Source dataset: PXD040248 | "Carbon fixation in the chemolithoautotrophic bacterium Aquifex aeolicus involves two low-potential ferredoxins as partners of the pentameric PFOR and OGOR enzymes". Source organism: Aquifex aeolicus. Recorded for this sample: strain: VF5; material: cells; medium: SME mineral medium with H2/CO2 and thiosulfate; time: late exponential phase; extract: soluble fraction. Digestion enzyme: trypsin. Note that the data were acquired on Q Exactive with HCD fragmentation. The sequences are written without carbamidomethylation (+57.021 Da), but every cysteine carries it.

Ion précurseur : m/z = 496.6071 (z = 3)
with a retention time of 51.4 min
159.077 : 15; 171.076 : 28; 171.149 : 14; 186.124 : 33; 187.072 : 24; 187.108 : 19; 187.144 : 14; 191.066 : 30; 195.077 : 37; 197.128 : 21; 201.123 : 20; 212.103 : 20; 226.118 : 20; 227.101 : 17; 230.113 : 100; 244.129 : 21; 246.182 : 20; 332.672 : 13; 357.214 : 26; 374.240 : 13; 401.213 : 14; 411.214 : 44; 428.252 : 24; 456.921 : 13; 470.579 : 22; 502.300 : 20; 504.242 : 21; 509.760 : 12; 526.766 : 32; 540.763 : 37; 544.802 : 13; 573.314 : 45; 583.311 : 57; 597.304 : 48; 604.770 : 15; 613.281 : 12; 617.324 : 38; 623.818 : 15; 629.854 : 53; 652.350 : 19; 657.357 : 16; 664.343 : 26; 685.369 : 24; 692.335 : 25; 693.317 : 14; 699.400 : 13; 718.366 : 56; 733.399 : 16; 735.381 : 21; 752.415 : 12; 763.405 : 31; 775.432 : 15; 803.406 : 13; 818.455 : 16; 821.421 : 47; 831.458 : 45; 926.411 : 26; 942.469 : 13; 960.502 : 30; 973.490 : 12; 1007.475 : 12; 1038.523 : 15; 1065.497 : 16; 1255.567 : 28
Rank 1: TQLGKELTDQQVK
Posterior probability: 99%
Formula: C63H110N18O23; Theoretical neutral mass: 1486.7991 Da; Mass error: +0.2 ppm; Backbone bonds with an ion: 9 of 12; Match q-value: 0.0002; Neutral mass: 1486.799 Da; Residues the ladder does not order: T1-Q2, L7-T8, V12-K13
Assigned peaks: b2 (230.113), y11++ (629.854), y10++ (573.314), y7 (831.458), y5 (617.324), y8 (960.502), y3-NH3 (357.214), internal LGKE (428.252), y12-NH3++ (685.369), y4 (502.300), y2 (246.182), b2-H2O (212.103), b6 (657.357), y3 (374.240), y9++ (544.802)